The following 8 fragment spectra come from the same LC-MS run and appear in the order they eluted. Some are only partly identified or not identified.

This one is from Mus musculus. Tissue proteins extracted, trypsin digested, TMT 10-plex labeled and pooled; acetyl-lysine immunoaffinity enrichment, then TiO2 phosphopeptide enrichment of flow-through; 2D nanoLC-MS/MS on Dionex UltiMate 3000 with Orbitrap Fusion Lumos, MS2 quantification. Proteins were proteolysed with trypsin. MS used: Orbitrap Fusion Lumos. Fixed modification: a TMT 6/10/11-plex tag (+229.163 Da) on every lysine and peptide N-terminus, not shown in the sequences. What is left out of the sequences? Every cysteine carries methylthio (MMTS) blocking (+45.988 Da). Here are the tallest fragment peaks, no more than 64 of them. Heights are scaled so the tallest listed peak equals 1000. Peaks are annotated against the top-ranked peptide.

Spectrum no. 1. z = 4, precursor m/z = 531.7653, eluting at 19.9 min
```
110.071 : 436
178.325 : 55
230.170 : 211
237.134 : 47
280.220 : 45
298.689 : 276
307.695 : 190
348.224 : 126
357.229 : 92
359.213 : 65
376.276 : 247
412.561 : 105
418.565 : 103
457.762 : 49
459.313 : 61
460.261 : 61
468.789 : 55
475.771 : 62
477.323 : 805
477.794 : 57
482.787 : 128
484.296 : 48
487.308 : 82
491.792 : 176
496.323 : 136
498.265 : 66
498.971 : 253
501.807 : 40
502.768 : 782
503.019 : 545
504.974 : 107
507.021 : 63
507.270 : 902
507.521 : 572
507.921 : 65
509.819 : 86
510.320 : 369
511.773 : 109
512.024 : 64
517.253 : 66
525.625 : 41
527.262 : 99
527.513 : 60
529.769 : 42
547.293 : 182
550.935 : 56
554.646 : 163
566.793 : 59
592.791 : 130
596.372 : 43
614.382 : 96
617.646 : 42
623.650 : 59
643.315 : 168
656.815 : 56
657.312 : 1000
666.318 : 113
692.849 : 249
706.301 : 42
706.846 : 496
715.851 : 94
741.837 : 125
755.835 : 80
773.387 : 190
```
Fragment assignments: 376.276 = y(1) +K; 477.323 = y(2) +T; 614.382 = y(3) +H; 307.695 = y(3)^2; 357.229 = y(4)^2 +V; 359.213 = b(1) +E; 460.261 = b(2) +T; 547.293 = b(3) +S; 773.387 = b(5) +PE; 529.769 = b(7)^2 +Q(deam)R; 706.301 = b(10)^2 +GS(ph)E; 755.835 = b(11)^2 +V; 459.313 = y(2)-H2O; 596.372 = y(3)-H2O; 298.689 = y(3)-H2O^2; 348.224 = y(4)-H2O^2; 592.791 = b(9)-H3PO4^2; 657.312 = b(10)-H3PO4^2; 706.846 = b(11)-H3PO4^2; 507.270 = p-H3PO4^4; 527.262 = p-H2O^4; 527.513 = p-NH3^4; 237.134 = int. VH; 110.071 = H immonium; 230.170 = tag ion; 507.521 = p-H3PO4^4 13C
Best candidate: ETSPEQ(deam)RGS(ph)EVHTK
Confidence: 90%
Close rivals: n/a
Calculated mass: 2123.0302 Da; Explained intensity: 57%; Precursor neutral mass: 2123.032 Da

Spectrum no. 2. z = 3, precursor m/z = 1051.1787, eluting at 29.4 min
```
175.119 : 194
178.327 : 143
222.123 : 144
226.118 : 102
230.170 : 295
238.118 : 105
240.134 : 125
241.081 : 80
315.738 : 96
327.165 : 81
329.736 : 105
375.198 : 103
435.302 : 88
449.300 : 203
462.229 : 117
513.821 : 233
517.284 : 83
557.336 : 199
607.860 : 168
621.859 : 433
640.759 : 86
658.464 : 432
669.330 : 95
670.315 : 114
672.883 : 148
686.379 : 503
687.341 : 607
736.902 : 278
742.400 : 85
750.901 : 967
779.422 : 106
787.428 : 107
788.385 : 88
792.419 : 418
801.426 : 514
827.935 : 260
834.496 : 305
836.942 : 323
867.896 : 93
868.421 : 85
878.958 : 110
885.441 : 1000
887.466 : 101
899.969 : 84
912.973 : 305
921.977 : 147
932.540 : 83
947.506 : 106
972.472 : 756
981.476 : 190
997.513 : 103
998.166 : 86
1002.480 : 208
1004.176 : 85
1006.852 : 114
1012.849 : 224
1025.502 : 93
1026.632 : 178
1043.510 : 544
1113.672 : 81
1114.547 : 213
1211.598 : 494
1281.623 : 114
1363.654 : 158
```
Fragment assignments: 175.119 = y(1) +R; 375.198 = y(3) +AE; 462.229 = y(4) +S; 687.341 = y(6) +PQ; 788.385 = y(7) +T; 885.441 = y(8) +P; 972.472 = y(9) +S; 1043.510 = y(10) +A; 1114.547 = y(11) +A; 1211.598 = y(12) +P; 658.464 = b(2) +AK; 329.736 = b(2)^2; 449.300 = b(5)^2 +PAA; 1026.632 = b(6) +Q(deam); 513.821 = b(6)^2; 1281.623 = b(21)^2; 669.330 = y(6)-H2O; 670.315 = y(6)-NH3; 868.421 = y(8)-NH3; 1025.502 = y(10)-H2O; 792.419 = b(11)-H3PO4^2; 827.935 = b(12)-H3PO4^2; 921.977 = b(14)-H3PO4^2; 226.118 = int. PQ; 240.134 = int. PAA; 327.165 = int. TPQ; 230.170 = tag ion
Best candidate: AKPAAQ(deam)S(ph)EEETATSPAASPTPQSAER
Confidence: 90%
Close rivals: n/a
Calculated mass: 3150.5124 Da; Explained intensity: 50%; Precursor neutral mass: 3150.514 Da

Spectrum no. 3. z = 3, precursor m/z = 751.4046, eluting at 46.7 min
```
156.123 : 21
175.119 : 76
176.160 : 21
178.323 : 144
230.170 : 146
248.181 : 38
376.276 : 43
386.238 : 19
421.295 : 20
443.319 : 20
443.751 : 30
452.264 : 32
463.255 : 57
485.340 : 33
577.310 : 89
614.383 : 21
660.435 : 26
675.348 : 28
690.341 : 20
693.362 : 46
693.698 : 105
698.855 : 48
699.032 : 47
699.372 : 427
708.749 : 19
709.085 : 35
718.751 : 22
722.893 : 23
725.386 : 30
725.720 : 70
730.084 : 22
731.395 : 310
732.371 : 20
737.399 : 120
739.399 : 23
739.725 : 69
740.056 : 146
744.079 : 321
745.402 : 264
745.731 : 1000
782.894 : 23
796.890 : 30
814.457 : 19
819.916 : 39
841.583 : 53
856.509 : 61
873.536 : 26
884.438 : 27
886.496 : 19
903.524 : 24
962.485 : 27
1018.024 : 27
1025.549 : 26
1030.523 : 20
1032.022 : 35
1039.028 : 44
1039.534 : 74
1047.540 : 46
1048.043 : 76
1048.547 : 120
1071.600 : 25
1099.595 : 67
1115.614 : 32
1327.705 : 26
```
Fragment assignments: 175.119 = y(1) +R; 660.435 = y(3) +QK; 903.524 = y(5) +NE; 452.264 = y(5)^2; 577.310 = y(7)^2 +VE(na); 698.855 = y(9)^2 +NE; 819.916 = y(11)^2 +LE; 884.438 = y(12)^2 +E; 962.485 = y(13)^2 +R; 485.340 = b(2) +VR; 614.383 = b(3) +E; 856.509 = b(5) +LE; 1099.595 = b(7) +NE; 675.348 = b(9)^2 +VE(na); 732.371 = b(10)^2 +N; 796.890 = b(11)^2 +E; 386.238 = y(4)-H2O^2; 886.496 = y(5)-NH3; 443.751 = y(5)-NH3^2; 690.341 = y(9)-NH3^2; 1071.600 = a(7); 745.402 = p-H2O^3; 745.731 = p-NH3^3; 230.170 = tag ion
Best candidate: VRELENEVENEQKR plus a sodium ion in place of a proton (+21.982 Da), site not determined
Confidence: 90%
Close rivals: n/a
Precursor neutral mass: 2251.192 Da

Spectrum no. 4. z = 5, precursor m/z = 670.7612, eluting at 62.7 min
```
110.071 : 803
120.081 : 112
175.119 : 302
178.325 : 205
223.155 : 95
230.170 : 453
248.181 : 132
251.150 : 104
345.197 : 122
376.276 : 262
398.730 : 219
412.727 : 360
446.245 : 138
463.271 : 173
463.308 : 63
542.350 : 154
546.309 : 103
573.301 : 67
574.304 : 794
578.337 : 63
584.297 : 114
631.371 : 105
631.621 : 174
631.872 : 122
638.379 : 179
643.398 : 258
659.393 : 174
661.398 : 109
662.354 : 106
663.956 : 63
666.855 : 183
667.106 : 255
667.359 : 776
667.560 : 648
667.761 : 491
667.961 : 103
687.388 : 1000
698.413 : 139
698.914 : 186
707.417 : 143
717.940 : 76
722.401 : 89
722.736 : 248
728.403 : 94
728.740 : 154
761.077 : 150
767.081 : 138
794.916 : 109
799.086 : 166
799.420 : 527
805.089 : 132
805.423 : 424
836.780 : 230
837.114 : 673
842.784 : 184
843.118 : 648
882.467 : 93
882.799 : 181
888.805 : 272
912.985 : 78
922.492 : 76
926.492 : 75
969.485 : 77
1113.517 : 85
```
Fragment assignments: 175.119 = y(1) +R; 728.403 = y(17)^3; 805.089 = y(19)^3 +DD; 842.784 = y(20)^3 +L; 345.197 = b(1) +D; 446.245 = b(2) +T; 574.304 = b(3) +Q; 687.388 = b(4) +L; 412.727 = b(5)^2 +H; 584.297 = b(8)^2 +LDD; 912.985 = y(14)-H2O^2; 546.309 = a(3); 659.393 = a(4); 667.359 = p-NH3^5; 110.071 = H immonium; 230.170 = tag ion; 667.560 = p-NH3^5 13C; 667.761 = p-NH3^5 13C2; 667.961 = p-NH3^5 13C3; 728.740 = y(17)^3 13C
Best candidate: DTQLHLDDALRGQDD(-h2o)LKEQLAMVER
Confidence: 10%
Close rivals: DTQLHLDDALRGQD(-h2o)DLKEQLAMVER 10%; DTQLHLDDALRGQDDLKE(-h2o)QLAMVER 5%; DTQLHLDDALRGQDDLKEQLAMVE(-h2o)R 5%; anything else 70%
Localization is not certain.
Precursor neutral mass: 3348.770 Da

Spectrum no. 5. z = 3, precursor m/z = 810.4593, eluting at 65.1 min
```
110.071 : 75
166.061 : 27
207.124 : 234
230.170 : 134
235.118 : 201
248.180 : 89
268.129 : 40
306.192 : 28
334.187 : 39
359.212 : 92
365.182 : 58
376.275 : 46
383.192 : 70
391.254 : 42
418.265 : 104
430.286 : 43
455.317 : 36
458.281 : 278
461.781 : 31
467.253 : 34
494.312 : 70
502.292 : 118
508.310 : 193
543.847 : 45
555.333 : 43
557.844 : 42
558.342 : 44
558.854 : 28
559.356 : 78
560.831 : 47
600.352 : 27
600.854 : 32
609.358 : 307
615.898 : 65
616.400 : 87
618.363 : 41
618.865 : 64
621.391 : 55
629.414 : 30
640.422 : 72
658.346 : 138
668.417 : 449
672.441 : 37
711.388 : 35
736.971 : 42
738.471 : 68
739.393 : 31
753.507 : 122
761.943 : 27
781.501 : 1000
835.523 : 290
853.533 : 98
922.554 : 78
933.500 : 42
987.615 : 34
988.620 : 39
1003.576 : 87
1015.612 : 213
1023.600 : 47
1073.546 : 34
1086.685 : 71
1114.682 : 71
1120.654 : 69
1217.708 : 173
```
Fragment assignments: 739.393 = y(4); 933.500 = y(6) +PP; 467.253 = y(6)^2; 658.346 = y(10)^2; 359.212 = b(1) +E; 458.281 = b(2) +V; 555.333 = b(3) +P; 668.417 = b(4) +L; 781.501 = b(5) +L; 1015.612 = b(7) +PH; 508.310 = b(7)^2; 1114.682 = b(8) +V; 557.844 = b(8)^2; 738.471 = y(5)-H3PO4; 835.523 = y(6)-H3PO4; 418.265 = y(6)-H3PO4^2; 922.554 = y(7)-H3PO4; 461.781 = y(7)-H3PO4^2; 1023.600 = y(8)-H3PO4; 1120.654 = y(9)-H3PO4; 560.831 = y(9)-H3PO4^2; 1217.708 = y(10)-H3PO4; 609.358 = y(10)-H3PO4^2; 430.286 = a(2); 640.422 = a(4); 753.507 = a(5); 987.615 = a(7); 1086.685 = a(8); 207.124 = int. PH-CO; 235.118 = int. PH; 334.187 = int. PHV; 383.192 = int. PPTS; 455.317 = int. PK; 558.342 = int. PLLPH; 110.071 = H immonium; 230.170 = tag ion; 988.620 = a(7) 13C
Best candidate: EVPLLPHVPPTSPPKS(ph)PV
Confidence: 99%
Close rivals: n/a
Calculated mass: 2428.3537 Da; Explained intensity: 78%; Precursor neutral mass: 2428.356 Da

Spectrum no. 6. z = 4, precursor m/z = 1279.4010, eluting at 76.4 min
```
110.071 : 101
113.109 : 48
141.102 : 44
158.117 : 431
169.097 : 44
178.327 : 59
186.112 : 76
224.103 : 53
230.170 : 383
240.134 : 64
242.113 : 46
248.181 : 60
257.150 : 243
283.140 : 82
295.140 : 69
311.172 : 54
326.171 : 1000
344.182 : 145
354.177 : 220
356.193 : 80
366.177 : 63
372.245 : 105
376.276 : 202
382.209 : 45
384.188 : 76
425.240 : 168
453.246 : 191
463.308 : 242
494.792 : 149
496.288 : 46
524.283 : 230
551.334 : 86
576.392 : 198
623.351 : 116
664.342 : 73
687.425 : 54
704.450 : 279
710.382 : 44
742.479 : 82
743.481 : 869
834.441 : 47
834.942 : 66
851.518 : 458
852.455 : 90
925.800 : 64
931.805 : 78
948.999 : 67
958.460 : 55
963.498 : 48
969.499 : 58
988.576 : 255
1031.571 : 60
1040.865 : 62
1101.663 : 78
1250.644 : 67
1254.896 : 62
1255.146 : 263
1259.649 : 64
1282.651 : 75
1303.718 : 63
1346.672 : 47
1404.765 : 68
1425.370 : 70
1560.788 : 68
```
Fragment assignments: 376.276 = y(1) +K; 463.308 = y(2) +S; 576.392 = y(3) +I; 704.450 = y(4) +Q; 851.518 = y(5) +F; 988.576 = y(6) +H; 494.792 = y(6)^2; 1101.663 = y(7) +L; 551.334 = y(7)^2; 1303.718 = y(9) +SD; 1404.765 = y(10) +T; 834.942 = y(12)^2 +TY; 948.999 = y(14)^2 +LD; 687.425 = y(4)-NH3; 743.481 = b(3)-H3PO4; 372.245 = b(3)-H3PO4^2; 1031.571 = b(13)-H3PO4^2; 1282.651 = b(17)-H3PO4^2; 1346.672 = b(18)-H3PO4^2; 366.177 = int. DLH; 110.071 = H immonium; 230.170 = tag ion
Best candidate: SKS(ph)PPPPEEEAKDEEEDQTLVNLDTYTSDLHFQISK with an M+1 precursor
Confidence: 85%
Close rivals: S(ph)KSPPPPEEEAKDEEEDQTLVNLDTYTSDLHFQISK with an M+1 precursor 5%
Localization is not certain.
Calculated mass: 5112.5516 Da; Explained intensity: 44%; Precursor neutral mass: 5113.575 Da (M+1 peak)

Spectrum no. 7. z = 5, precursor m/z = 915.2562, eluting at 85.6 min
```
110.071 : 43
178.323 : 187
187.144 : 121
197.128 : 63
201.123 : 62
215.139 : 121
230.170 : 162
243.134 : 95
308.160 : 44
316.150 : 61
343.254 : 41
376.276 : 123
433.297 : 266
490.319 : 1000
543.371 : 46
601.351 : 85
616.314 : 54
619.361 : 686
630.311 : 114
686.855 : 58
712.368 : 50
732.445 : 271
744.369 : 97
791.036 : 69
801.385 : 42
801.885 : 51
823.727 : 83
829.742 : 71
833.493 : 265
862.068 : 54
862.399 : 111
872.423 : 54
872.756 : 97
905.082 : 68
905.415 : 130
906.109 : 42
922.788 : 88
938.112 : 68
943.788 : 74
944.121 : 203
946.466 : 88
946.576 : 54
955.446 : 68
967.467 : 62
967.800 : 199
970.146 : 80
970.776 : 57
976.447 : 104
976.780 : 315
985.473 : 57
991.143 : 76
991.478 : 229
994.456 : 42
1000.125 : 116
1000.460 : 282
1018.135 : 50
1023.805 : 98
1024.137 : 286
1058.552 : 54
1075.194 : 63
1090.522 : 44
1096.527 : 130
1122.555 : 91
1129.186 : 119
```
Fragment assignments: 376.276 = y(1) +K; 433.297 = y(2) +G; 490.319 = y(3) +G; 619.361 = y(4) +E; 732.445 = y(5) +L; 833.493 = y(6) +T; 946.576 = y(7) +I; 343.254 = b(1) +L; 543.371 = b(3) +SI; 1122.555 = b(8); 630.311 = b(9)^2 +H; 686.855 = b(10)^2 +L; 601.351 = y(4)-H2O; 1058.552 = b(8)-CH4SO; 316.150 = int. LSD; 110.071 = H immonium; 230.170 = tag ion
Best candidate: LSIM(ox)TSEN(deam)HLNNS(ph)DKEVDEVDAALSDLEITLEGGK with an M+1 precursor
Confidence: 90%
Close rivals: n/a
Calculated mass: 4570.2494 Da; Explained intensity: 42%; Precursor neutral mass: 4571.245 Da (M+1 peak)

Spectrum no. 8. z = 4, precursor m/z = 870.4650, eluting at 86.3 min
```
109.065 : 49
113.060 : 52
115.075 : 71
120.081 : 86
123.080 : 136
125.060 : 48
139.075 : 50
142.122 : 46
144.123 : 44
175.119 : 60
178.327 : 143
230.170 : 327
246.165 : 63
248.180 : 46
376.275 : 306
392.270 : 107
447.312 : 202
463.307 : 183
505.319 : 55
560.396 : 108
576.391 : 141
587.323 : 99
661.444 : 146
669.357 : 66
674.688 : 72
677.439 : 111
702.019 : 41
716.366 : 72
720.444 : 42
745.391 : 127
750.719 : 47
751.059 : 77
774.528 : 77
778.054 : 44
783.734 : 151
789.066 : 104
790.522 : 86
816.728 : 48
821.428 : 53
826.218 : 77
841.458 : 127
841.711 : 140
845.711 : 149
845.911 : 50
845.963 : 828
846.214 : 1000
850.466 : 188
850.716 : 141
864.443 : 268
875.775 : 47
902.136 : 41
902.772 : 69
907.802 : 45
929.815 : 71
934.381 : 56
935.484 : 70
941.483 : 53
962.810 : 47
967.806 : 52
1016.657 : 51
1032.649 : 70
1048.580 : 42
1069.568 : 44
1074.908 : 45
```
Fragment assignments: 376.275 = y(1) +K; 447.312 = y(2) +A; 560.396 = y(3) +L; 661.444 = y(4) +T; 774.528 = y(5) +L; 1016.657 = y(7) +LE; 587.323 = b(3) +LED; 716.366 = b(4) +E; 230.170 = tag ion
Best candidate: LEDECT(ph)ELKKDIDDLELTLAK with an M+2 precursor
Confidence: 90%
Close rivals: n/a
Calculated mass: 3475.8254 Da; Explained intensity: 18%; Precursor neutral mass: 3477.831 Da (M+2 peak)